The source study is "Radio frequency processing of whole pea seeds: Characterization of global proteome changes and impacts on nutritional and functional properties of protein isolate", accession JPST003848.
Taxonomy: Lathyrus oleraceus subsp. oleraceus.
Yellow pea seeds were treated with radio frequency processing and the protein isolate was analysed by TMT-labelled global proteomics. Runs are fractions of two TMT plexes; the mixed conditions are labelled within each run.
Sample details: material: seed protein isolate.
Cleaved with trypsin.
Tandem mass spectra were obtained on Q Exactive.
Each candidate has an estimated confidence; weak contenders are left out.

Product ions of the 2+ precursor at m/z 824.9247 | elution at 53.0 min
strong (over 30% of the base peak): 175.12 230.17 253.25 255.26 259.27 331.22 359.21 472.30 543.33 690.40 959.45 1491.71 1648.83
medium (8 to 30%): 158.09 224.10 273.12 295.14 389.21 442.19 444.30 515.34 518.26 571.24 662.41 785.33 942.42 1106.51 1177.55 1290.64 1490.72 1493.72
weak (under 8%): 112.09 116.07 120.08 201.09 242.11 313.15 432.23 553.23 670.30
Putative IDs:
1. [+229.1629]-ELAFPGSAQ[+0.9840]EVDR (95%)
PTMs: a TMT 6/10/11-plex tag on the N-terminus and deamidation on Q9
Formula: C69[13C]4H114N17[15N]O25
Theoretical neutral mass: 1647.8307 Da
Assigned peaks:
| m/z | ion |
|---|---|
| 112.09 | imm(R-17) |
| 120.08 | imm(F) |
| 158.09 | y1-17 |
| 175.12 | y1 |
| 201.09 | int. AQ[+0.9840] |
| 224.10 | int. PGS-18 |
| 230.17 | intact tag |
| 242.11 | int. PGS |
| 273.12 | y2-17 |
| 313.15 | int. PGSA |
| 331.22 | a1 |
| 359.21 | b1 |
| 389.21 | y3 |
| 442.19 | int. PGSAQ[+0.9840] |
| 444.30 | a2 |
| 472.30 | b2 |
| 515.34 | a3 |
| 518.26 | y4 |
| 543.33 | b3 |
| 571.24 | int. PGSAQ[+0.9840]E |
| 662.41 | a4 |
| 690.40 | b4 |
| 942.42 | y9-17 |
| 959.45 | y9 |
| 1106.51 | y10 |
| 1177.55 | y11 |
| 1290.64 | y12 |
| 1648.83 | precursor |